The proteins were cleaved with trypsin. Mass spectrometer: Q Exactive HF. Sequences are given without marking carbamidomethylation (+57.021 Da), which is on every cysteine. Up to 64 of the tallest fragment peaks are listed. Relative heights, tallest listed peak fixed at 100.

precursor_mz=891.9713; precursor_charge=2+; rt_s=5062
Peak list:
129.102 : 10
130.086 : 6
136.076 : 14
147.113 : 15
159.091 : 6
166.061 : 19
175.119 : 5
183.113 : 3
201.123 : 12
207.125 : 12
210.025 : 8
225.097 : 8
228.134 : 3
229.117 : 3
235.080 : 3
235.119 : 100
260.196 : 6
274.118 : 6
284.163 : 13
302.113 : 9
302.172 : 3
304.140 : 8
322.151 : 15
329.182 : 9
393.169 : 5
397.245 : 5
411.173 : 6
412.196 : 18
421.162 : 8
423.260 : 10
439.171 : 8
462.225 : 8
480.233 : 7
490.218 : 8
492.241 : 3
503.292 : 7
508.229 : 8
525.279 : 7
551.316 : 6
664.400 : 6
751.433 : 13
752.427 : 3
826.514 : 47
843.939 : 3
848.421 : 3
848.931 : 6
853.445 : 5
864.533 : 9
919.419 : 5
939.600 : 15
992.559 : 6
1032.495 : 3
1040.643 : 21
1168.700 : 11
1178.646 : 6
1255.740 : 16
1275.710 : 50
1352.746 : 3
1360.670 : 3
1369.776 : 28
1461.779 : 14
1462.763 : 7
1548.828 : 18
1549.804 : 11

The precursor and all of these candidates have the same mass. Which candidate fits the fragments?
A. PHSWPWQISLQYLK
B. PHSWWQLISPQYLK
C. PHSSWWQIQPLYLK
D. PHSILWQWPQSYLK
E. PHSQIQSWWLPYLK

The peptide is PHSWPWQISLQYLK (A).

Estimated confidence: 99%
Marked peaks: 129.10 = y1-H2O, 130.09 = y1-NH3, 136.08 = immonium Y, 147.11 = y1, 159.09 = immonium W, 183.11 = internal-IS-H2O, 201.12 = internal-IS, 207.13 = a2, 225.10 = internal-HS, 235.12 = b2, 260.20 = y2, 274.12 = internal-SW, 304.14 = b3-H2O, 322.15 = b3, 329.18 = internal-QIS, 412.20 = internal-PWQ, 423.26 = y3, 480.23 = a4, 490.22 = b4-H2O, 492.24 = internal-SLQY, 508.23 = b4, 525.28 = internal-PWQI, 551.32 = y4, 664.40 = y5, 751.43 = y6, 919.42 = b7, 1032.50 = b8, 1178.65 = y9, 1275.71 = y10, 1360.67 = b11, 1461.78 = y11, 1548.83 = y12